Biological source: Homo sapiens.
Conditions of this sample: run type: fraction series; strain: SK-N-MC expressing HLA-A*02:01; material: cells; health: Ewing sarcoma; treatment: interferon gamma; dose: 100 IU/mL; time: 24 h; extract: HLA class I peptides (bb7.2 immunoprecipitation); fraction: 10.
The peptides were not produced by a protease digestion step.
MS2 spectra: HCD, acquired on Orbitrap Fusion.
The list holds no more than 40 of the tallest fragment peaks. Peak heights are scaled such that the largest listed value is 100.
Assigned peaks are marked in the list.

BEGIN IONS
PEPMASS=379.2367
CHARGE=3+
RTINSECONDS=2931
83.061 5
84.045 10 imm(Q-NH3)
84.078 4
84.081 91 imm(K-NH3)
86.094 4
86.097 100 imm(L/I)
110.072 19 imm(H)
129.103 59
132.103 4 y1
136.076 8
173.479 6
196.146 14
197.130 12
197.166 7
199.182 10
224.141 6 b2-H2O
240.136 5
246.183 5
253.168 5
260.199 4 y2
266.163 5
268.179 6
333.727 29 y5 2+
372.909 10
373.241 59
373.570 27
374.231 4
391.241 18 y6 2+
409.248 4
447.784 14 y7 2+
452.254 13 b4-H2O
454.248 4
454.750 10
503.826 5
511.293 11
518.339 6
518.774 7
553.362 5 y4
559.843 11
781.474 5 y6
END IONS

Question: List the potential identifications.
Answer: QLIDLRHKL
Posterior probability: 0.99